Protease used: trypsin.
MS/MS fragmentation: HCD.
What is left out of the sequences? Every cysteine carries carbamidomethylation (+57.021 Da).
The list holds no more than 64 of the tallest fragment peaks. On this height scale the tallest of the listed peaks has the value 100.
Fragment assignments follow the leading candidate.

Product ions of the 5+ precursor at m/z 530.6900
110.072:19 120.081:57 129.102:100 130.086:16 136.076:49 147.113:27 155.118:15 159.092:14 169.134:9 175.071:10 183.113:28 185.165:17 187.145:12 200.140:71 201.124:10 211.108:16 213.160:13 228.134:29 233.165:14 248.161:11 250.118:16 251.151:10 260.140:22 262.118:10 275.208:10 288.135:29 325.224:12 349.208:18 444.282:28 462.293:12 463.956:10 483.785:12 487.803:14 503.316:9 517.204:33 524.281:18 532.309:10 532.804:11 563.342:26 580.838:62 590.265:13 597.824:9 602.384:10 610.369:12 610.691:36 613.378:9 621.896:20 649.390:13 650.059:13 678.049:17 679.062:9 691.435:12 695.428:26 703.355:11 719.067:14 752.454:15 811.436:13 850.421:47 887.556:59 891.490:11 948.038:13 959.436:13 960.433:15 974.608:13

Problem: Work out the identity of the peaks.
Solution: 129.102 -> y1-H2O, 200.140 -> a2, 887.556 -> y8, 120.081 -> imm(F), 136.076 -> imm(Y), 228.134 -> b2, 444.282 -> y8^2+, 147.113 -> y1, 563.342 -> y5, 695.428 -> y12^2+, 621.896 -> y11^2+, 110.072 -> imm(H), 349.208 -> y3, 678.049 -> y17^3+, 211.108 -> b2-NH3, 130.086 -> y1-NH3, 752.454 -> y13^2+, 948.038 -> y16^2+, 691.435 -> y6, 325.224 -> int KPV, 462.293 -> y4, 891.490 -> y15^2+, 248.161 -> y2, 463.956 -> y12^3+, 251.151 -> int LH, 262.118 -> int NF, 613.378 -> y11-NH3^2+

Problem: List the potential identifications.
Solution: NLNYLHLDYNFNLKPVKTLTTK
Match confidence: very likely
Runners-up: nothing close

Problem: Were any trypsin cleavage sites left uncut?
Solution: 1 found, after K17.

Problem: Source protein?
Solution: Pre-mRNA-processing-splicing factor 8 (PRPF8, Q6P2Q9), residues 512 to 533.

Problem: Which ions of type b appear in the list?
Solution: b2.